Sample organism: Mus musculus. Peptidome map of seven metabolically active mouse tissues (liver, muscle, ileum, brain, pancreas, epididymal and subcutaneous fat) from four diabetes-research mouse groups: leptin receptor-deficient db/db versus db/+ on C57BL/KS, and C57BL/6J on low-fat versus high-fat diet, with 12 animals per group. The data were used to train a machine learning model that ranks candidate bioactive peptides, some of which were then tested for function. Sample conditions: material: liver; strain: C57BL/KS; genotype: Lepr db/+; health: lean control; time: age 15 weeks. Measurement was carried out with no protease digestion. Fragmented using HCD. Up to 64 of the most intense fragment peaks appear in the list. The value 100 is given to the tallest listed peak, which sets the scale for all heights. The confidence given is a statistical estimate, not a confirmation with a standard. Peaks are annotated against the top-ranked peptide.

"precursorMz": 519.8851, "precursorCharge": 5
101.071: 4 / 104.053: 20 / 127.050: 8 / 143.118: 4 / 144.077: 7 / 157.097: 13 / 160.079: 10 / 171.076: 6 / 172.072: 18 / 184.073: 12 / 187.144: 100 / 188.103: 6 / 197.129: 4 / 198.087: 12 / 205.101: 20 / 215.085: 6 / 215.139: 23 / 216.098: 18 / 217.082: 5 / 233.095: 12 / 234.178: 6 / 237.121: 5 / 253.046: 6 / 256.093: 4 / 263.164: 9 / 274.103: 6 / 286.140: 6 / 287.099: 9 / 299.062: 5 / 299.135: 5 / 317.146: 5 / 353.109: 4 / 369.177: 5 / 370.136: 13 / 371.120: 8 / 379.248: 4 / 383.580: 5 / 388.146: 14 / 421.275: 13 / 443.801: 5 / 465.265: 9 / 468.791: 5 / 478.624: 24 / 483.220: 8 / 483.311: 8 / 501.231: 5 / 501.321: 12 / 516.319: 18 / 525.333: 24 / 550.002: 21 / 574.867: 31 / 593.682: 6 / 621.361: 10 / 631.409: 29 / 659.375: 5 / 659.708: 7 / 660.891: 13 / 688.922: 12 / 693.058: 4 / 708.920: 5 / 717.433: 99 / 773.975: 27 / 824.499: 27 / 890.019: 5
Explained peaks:
* 443.801 = y7^2
* 525.333 = y8^2
* 574.867 = y9^2
* 383.580 = y9^3
* 631.409 = y10^2
* 421.275 = y10^3
* 688.922 = y11^2
* 717.433 = y12^2
* 478.624 = y12^3
* 773.975 = y13^2
* 516.319 = y13^3
* 824.499 = y14^2
* 550.002 = y14^3
* 890.019 = y15^2
* 593.682 = y15^3
* 172.072 = b2
* 287.099 = b3
* 388.146 = b4
* 501.231 = b5
* 708.920 = y12-NH3^2
* 370.136 = b4-H2O
* 371.120 = b4-NH3
* 483.220 = b5-H2O
* 144.077 = a2
* 187.144 = internal TI-CO
* 188.103 = internal TN-CO
* 197.129 = internal TI-H2O
* 198.087 = internal TN-H2O
* 205.101 = internal TM-CO
* 215.085 = internal TM-H2O
* 215.139 = internal TI
* 216.098 = internal TN
* 217.082 = internal DT
* 233.095 = internal TM
* 256.093 = internal GDT-H2O
* 274.103 = internal GDT
* 286.140 = internal LGD
* 299.135 = internal TNT-H2O
* 317.146 = internal TNT
* 104.053 = immonium M
Proposed sequence: NGDTITNTMTLGDIVYKRVSKRI
Chance of being right: 99%
PTMs: none | Formula: C111H191N33O36S | Theoretical neutral mass: 2594.3850 Da | Share of listed intensity explained: 80% | Bonds covered: 13 of 22 | Protein's organism: Mus musculus